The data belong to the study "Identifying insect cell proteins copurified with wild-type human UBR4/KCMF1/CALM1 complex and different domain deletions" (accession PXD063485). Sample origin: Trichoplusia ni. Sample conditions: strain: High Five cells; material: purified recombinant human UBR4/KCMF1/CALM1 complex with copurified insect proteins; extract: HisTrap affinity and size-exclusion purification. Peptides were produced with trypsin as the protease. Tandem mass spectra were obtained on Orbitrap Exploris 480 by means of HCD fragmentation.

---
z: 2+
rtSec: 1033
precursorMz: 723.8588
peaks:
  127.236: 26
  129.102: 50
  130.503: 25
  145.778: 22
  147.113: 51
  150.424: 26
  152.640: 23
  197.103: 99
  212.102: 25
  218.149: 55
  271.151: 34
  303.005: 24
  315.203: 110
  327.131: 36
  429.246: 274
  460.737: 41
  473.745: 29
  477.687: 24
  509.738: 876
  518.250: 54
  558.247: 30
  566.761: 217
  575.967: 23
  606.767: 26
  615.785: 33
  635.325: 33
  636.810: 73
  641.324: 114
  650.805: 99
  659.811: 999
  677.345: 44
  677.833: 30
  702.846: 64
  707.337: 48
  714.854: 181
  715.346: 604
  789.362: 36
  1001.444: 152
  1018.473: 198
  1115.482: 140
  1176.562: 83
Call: (cam)-GRYSREPDNPAK (favoured)
Precursor neutral mass: 1445.703 Da
Identified fragments:
| m/z | ion |
|---|---|
| 129.102 | y1-H2O |
| 147.113 | y1 |
| 212.102 | int. NP |
| 218.149 | y2 |
| 271.151 | b2 |
| 315.203 | y3 |
| 327.131 | int. PDN |
| 429.246 | y4 |
| 509.738 | b8^2 |
| 558.247 | b9-NH3^2 |
| 566.761 | b9^2 |
| 606.767 | b10-NH3^2 |
| 641.324 | y6 |
| 650.805 | b11^2 |
| 677.345 | b5 |
| 714.854 | p-H2O^2 |
| 715.346 | p-NH3^2 |
| 789.362 | b6-NH3 |
| 1001.444 | b8-NH3 |
| 1018.473 | b8 |
| 1115.482 | b9-NH3 |
| 1176.562 | y10 |